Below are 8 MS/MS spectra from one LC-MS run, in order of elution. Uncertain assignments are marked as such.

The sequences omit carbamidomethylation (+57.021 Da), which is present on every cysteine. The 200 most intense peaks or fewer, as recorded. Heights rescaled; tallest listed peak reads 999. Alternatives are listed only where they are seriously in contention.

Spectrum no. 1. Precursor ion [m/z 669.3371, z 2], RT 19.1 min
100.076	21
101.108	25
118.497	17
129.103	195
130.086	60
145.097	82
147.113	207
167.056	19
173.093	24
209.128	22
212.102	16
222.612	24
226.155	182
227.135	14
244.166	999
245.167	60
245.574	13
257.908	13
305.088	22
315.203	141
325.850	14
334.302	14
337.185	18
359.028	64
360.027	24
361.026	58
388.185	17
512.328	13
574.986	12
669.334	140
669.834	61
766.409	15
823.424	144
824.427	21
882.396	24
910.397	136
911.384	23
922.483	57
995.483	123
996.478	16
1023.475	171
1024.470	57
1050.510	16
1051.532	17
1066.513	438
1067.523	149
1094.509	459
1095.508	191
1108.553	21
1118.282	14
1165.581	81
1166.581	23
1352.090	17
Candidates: not identified

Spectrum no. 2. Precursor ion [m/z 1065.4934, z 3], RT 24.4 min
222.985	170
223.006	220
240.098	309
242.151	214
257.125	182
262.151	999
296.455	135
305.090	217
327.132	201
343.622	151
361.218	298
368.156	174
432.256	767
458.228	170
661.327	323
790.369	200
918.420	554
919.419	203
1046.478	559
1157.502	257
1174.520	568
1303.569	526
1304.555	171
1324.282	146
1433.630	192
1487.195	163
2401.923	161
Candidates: {"LQDTLTSSSQSTEQQQQEQQQENDAVSR with an M+1 precursor": "highly likely"}
Marked peaks: 262.151 = y2, 432.256 = y4, 1174.520 = y20 2+, 1046.478 = y9, 918.420 = y8, 1303.569 = y11, 661.327 = y6, 361.218 = y3, 1157.502 = y10-NH3, 242.151 = b2, 919.419 = y8 13C, 790.369 = y7, 257.125 = int QQ, 458.228 = b4

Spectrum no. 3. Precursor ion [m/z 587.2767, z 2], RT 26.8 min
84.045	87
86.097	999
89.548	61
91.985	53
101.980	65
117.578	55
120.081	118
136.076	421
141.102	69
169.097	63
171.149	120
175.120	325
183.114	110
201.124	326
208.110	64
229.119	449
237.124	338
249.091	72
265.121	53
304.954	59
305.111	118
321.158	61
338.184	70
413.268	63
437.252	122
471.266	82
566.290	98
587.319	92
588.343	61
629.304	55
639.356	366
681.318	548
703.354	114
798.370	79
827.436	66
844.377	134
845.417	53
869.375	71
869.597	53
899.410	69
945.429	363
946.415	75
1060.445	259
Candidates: {"LDTYS(fo)EVYR": "highly likely"}
Marked peaks: 86.097 = Imm-L/I, 681.318 = y5, 229.119 = b2, 136.076 = Imm-Y, 945.429 = y7, 201.124 = a2, 175.120 = y1, 1060.445 = y8, 844.377 = y6, 437.252 = y3, 566.290 = y4, 84.045 = Imm-E-H2O, 338.184 = y2, 321.158 = y2-NH3

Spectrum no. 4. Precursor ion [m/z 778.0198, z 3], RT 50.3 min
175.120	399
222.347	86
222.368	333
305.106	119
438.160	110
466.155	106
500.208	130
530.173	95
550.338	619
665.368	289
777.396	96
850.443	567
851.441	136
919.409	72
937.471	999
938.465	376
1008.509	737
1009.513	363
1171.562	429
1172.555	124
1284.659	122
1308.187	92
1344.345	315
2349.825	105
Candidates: {"GDNNVSDDTELYASGQDYLVR with an M+1 precursor": "highly likely"}
Marked peaks: 937.471 = y8, 1008.509 = y9, 550.338 = y4, 850.443 = y7, 1171.562 = y10, 175.120 = y1, 1009.513 = y9 13C, 665.368 = y5, 851.441 = y7 13C, 500.208 = b5, 1172.555 = y10 13C, 1284.659 = y11

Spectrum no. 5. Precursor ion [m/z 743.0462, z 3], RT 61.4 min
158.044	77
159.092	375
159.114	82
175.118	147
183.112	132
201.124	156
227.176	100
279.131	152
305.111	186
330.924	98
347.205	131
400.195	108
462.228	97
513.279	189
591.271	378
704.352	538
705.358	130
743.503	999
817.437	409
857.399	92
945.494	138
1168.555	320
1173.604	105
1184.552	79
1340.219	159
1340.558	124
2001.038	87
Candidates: {"YVHLPQESVDIQLLEDATR with an M+1 precursor": "more likely than not", "YVHLPQ(deam)ESVDIQLLEDATR": "less likely"}
A deamidated peptide is hard to tell from a heavier isotope of the unmodified one.
Marked peaks, assuming the first: 704.352 = y6, 817.437 = y7, 591.271 = y5, 1168.555 = b10, 513.279 = b4, 175.118 = y1, 945.494 = y8, 347.205 = y3, 705.358 = y6 13C, 400.195 = b3, 1173.604 = y10, 227.176 = int LL, 462.228 = y4

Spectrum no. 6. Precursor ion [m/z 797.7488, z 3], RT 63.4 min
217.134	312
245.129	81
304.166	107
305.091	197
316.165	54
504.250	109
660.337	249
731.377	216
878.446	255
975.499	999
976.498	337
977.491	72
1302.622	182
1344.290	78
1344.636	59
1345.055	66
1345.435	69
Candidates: {"FGVLPQSASSAEAGIPFAGVSGGQR with an M+1 precursor": "highly likely"}
Marked peaks: 975.499 = y10, 976.498 = y10 13C, 217.134 = int PF-CO, 878.446 = y9, 660.337 = y7, 731.377 = y8, 1302.622 = b14, 504.250 = y5, 304.166 = b3, 245.129 = int PF, 316.165 = int PFA

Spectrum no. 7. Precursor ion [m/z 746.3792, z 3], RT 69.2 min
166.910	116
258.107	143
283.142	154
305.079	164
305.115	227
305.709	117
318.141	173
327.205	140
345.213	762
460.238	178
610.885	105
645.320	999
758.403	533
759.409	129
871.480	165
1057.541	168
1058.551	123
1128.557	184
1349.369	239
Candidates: {"EAYFLEQVQAGEILGQDPTK with an M+1 precursor": "highly likely"}
Marked peaks: 645.320 = y6, 345.213 = y3, 758.403 = y7, 460.238 = y4, 1057.541 = y10, 871.480 = y8, 258.107 = int EQ, 327.205 = y3-H2O, 759.409 = y7 13C, 1058.551 = y10 13C

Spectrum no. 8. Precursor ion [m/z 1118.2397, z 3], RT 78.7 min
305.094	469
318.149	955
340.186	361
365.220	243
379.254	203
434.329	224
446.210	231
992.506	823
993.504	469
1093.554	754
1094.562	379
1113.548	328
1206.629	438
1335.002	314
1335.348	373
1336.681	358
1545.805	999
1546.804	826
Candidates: {"AVM(ox)LGGAAAQNILYSAGSNPIELTGNVDLEFAK with an M+2 precursor": "about even", "AVM(ox)LGGAAAQN(deam)ILYSAGSNPIELTGNVDLEFAK with an M+1 precursor": "less likely"}
A deamidated peptide is hard to tell from a heavier isotope of the unmodified one.
Marked peaks, assuming the first: 1545.805 = y14, 318.149 = b3, 1546.804 = y14 13C, 992.506 = y9, 1093.554 = y10, 993.504 = y9 13C, 1206.629 = y11, 1094.562 = y10 13C, 340.186 = int PIE, 365.220 = y3

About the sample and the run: The analysed material came from Sordaria macrospora. Proteins were subjected to digestion with trypsin. The measurements used Q Exactive HF as the mass spectrometer and HCD for fragmentation.